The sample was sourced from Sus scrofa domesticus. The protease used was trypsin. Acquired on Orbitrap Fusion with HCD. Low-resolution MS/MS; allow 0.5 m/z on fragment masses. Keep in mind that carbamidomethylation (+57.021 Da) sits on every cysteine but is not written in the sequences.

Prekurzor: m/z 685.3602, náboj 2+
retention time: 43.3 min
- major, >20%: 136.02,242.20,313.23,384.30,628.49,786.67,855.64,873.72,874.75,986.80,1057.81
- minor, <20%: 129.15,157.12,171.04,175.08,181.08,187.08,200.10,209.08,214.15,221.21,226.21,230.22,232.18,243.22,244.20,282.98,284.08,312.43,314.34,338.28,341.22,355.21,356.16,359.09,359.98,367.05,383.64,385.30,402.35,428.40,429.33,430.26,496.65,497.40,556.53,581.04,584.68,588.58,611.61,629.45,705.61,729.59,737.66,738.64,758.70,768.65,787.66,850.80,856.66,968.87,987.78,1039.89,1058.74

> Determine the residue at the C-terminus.
Arginine [R].

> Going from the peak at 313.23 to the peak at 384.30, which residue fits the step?
With a residue mass of 71.04, alanine (A) matches the gap of 71.07.

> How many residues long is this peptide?
Residues: 15.

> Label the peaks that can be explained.
157.12 (y1-H2O); 171.04 (b2); 175.08 (y1); 214.15 (a3 or y2-H2O); 232.18 (y2); 242.20 (b3); 313.23 (b4); 384.30 (b5); 385.30 (b5 13C); 402.35 (y4); 497.40 (b6); 611.61 (y6-NH3); 628.49 (y6); 629.45 (y6 13C); 729.59 (y7); 786.67 (y8); 787.66 (y8 13C); 873.72 (y9); 874.75 (y9 13C); 986.80 (y10); 987.78 (y10 13C); 1057.81 (y11); 1058.74 (y11 13C)

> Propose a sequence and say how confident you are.
1. [+42.0106]-AGAAALSGTPEGLGR | 0.99

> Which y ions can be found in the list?
y1, y2, y4, y6, y7, y8, y9, y10 and y11.

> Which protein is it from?
Tripartite motif containing 14 (TRIM14, A0A5G2RJE9), residues 2 to 16; number of other genes with the same peptide: 2.